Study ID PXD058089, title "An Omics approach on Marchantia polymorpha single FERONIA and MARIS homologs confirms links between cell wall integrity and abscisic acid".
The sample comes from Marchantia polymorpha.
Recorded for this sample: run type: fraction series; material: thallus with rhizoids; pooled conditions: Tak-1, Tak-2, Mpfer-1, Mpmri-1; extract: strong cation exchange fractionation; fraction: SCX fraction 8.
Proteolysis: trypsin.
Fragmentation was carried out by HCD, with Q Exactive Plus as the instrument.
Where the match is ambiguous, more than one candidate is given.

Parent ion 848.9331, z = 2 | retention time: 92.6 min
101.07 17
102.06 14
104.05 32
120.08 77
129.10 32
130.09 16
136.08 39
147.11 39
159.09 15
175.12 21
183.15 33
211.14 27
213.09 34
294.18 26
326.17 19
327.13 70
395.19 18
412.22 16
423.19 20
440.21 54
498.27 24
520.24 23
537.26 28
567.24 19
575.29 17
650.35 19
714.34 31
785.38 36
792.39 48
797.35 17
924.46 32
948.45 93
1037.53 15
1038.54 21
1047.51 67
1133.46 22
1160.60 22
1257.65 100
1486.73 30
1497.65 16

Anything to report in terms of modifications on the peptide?
No, none to report.

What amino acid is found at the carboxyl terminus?
Lysine, written K.

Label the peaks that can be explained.
y1 +K (147.11); y2 +F (294.18); y4 +GF (498.27); y6 +SE (714.34); y7 +A (785.38); y8 +Y (948.45); y9 +V (1047.51); y10 +I (1160.60); y11 +P (1257.65); y13 +DN (1486.73); y14 2+ +P (792.39); b2 +LP (211.14); b3 +D (326.17); b4 +N (440.21); b5 +P (537.26); b6 +I (650.35); y1-H2O (129.10); y1-NH3 (130.09); b4-NH3 (423.19); b5-NH3 (520.24); a2 (183.15); a4 (412.22); int(PD) (213.09); int(PDN) (327.13); immonium E (102.06); immonium F (120.08); immonium Y (136.08)

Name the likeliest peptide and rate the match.
LPDNPIVYASEGFFK
Confidence: firm
Other contenders: none close

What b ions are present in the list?
b2, b3, b4, b5 and b6.

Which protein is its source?
LOV domain-containing protein (AXG93_3242s1110, A0A176WHC9), residues 47 to 61.